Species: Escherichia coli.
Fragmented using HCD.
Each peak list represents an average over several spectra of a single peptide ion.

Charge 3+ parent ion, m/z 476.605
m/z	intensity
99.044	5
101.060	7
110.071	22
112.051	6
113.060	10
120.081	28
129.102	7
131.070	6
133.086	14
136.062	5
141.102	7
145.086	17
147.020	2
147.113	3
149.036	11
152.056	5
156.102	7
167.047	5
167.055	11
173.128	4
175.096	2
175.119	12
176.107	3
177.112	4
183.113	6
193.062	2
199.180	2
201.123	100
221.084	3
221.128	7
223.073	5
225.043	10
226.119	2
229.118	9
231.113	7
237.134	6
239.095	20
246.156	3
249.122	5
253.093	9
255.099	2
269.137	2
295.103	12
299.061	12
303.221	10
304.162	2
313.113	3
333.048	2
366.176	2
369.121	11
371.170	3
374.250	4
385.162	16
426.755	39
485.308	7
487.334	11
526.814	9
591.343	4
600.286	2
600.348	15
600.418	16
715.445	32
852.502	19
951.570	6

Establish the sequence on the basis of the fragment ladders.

Taking the precursor at m/z 476.605 with its charge of 3+, we get a neutral mass of 1426.793 Da.

y series, read from the C-terminus, starting from water plus a proton (19.018):
y1 175.119: +156.101 = R
y2 246.156: +71.037 = A
y3 374.250: +128.094 = K
y4 487.334: +113.084 = L/I
y5 600.418: +113.084 = L/I
y6 715.445: +115.027 = D
y7 852.502: +137.057 = H
y8 951.570: +99.068 = V
Going from the last y ion to the whole peptide (MH+): 476.23 = an open gap

So far the sequence reads [476.23 Da]VHDLLKAR, with masses in place of the unread parts. Mass does not tell L from I, so L stands for either.

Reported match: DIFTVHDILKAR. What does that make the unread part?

- DIFT: calculated 476.227, observed 476.23
Whole peptide: calculated 1426.793 Da, measured 1426.793.

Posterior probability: 0.99
Peaks accounted for: {"175.119": "y1", "246.156": "y2", "374.250": "y3", "487.334": "y4", "600.418": "y5", "715.445": "y6", "852.502": "y7", "426.755": "y7^2", "951.570": "y8", "526.814": "y9^2", "600.348": "y10^2", "229.118": "b2", "591.343": "y10-H2O^2", "201.123": "a2", "221.128": "FT-CO internal", "231.113": "FT-H2O internal", "237.134": "VH internal", "249.122": "FT internal", "253.093": "HD internal", "366.176": "HDI internal", "110.071": "imm. H", "120.081": "imm. F"}